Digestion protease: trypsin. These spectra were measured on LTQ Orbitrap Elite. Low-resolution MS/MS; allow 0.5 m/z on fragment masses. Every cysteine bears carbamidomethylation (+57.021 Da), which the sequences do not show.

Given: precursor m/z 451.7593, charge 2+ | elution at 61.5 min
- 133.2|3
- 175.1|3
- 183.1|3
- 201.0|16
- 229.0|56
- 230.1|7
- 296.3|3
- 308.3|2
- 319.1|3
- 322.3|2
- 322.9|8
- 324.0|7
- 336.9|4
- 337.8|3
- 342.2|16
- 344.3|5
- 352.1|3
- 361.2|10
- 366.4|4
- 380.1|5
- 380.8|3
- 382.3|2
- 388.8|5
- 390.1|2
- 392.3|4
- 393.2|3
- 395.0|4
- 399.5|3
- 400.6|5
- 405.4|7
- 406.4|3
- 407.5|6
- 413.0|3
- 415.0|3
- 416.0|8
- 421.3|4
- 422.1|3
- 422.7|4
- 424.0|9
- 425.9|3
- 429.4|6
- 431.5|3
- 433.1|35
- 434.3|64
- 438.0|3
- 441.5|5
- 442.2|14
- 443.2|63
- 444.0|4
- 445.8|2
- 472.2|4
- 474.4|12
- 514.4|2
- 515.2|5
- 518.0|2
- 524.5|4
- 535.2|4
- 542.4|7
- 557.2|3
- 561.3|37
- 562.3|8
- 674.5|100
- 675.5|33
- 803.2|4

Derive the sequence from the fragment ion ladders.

Given a precursor m/z of 451.7593 and a charge of 2+, the neutral mass equals 901.504 Da.

y fragments, read from the C-terminus, starting with one water and one proton (19.018):
y1 175.1: +156.1 = R
y2 361.2: +186.1 = W
y3 474.4: +113.2 = L/I
y4 561.3: +86.9 = S
y5 674.5: +113.2 = L/I
End of the y ladder to MH+: 228.0 = a gap that may be D + L/I, or E + V, or M + P, or N + N (this step gives no order)

b series, N-terminal end first, starting from the mass of a proton (1.007):
b2 229.0: +228.0 = a gap that may be D + L/I, or E + V, or M + P, or N + N (this step gives no order)
b3 342.2: +113.2 = L/I
b5 542.4: +200.2 = a gap that may be A + E, or L/I + S, or T + V (this step gives no order)
Remainder from the last b ion to MH+ minus water: 342.1 = a gap that may be R + W (this step gives no order)

Putting the steps together: <228.0>LSLWR. This is not a full sequence. Mass does not tell L from I, so L stands for either.

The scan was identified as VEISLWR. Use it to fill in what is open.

228.0 = VE (calculated 228.111)
Peptide mass: 901.502 Da (calculated).

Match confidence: 99%
What each peak is: y1 (175.1) | a2 (201.0) | b2 (229.0) | b3 (342.2) | y2-17 (344.3) | y2 (361.2) | precursor-18^2 (443.2) | y3 (474.4) | b5 (542.4) | y4 (561.3) | y4 M+1 (562.3) | y5 (674.5) | y5 M+1 (675.5)